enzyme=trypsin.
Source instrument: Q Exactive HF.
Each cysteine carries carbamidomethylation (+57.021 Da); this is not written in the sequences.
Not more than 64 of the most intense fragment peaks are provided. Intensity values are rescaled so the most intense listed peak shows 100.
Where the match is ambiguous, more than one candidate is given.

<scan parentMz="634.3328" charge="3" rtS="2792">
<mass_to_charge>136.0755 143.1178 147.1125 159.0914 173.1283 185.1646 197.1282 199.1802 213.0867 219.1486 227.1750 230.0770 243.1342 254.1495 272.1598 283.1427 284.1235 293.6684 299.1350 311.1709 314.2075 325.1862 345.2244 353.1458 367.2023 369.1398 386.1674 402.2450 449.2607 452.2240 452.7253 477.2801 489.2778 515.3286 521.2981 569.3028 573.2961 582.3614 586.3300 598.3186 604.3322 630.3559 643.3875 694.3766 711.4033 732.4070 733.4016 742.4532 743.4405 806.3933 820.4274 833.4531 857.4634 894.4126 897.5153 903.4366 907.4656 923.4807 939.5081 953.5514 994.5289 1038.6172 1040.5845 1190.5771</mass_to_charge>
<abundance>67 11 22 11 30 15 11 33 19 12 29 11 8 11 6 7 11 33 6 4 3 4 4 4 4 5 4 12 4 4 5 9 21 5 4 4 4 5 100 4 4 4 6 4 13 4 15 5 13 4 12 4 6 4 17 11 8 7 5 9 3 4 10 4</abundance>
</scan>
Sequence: LLVQQEPDASSFPSGGIR (99%)
Formula: C83H133N23O28
Theoretical neutral mass: 1899.9690 Da
Cleavages seen: 11 of 17
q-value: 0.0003
Residues the ladder does not order: V3-Q5, P7-D8, G16-R18
Fragment matches: y6 = 586.3300, y6++ = 293.6684, a2 = 199.1802, b2 = 227.1750, y5 = 489.2778, int(PD) = 213.0867, y7 = 733.4016, b6 = 711.4033, y4 = 402.2450, y8 = 820.4274, int(PDA) = 284.1235, y9 = 907.4656, b8 = 923.4807, int(PSGG) = 299.1350, b5 = 582.3614, y7++ = 367.2023, int(QQE) = 386.1674, b6-NH3 = 694.3766, y6-NH3 = 569.3028, y3 = 345.2244, y12 = 1190.5771